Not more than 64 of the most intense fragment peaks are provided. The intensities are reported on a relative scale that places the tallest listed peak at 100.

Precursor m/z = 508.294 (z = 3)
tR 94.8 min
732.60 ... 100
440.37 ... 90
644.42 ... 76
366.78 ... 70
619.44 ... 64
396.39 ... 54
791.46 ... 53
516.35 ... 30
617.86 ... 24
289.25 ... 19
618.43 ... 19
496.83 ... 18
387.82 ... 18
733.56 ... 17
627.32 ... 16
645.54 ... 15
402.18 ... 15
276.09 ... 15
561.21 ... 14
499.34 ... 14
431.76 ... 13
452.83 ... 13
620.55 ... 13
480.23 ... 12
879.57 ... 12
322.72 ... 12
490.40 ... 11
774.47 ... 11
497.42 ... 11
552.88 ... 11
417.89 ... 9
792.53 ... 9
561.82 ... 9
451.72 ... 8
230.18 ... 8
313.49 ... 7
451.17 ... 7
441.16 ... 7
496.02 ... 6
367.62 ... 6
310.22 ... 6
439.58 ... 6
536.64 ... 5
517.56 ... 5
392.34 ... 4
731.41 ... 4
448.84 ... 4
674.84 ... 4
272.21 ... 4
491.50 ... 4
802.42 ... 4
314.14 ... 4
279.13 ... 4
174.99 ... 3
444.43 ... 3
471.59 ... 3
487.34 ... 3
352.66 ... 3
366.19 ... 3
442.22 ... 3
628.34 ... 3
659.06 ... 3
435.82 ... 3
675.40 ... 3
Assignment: (tmtpro)-SLNIFQNLNR 0.99
Modified residues: a TMTpro tag on the N-terminus
Elemental formula: C61[13C]7H112N18[15N]2O19
Explained intensity: 70%
Cleavages seen: 7 of 9
Source protein: Rod cGMP-specific 3',5'-cyclic phosphodiesterase subunit alpha (Pde6a, P27664)
Precursor neutral mass: 1521.860 Da
Stretches of unproven order: L2-N3, N9-R10
Ion assignments:
272.21 → y2-NH3
289.25 → y2
322.72 → y5++
366.78 → b4++
392.34 → b1
396.39 → y6++
402.18 → y3
440.37 → b5++
452.83 → y7++
487.34 → b2-H2O
499.34 → y4-NH3
516.35 → y4
617.86 → b8++
619.44 → b3
620.55 → b3 isotope
644.42 → y5
645.54 → y5 isotope
732.60 → b4
733.56 → b4 isotope
774.47 → y6-NH3
791.46 → y6
792.53 → y6 isotope
879.57 → b5

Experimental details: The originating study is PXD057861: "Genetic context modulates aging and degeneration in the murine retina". Species sampled: Mus musculus. Experimental condition: material: retina; mixed conditions: nine mouse strains at 4, 12 and 18 months, both sexes, plus pooled carrier channel. Proteolysis: trypsin. Note that the data were acquired on Orbitrap Eclipse with CID fragmentation. Fragments were measured at unit resolution, so match them within 0.5 m/z.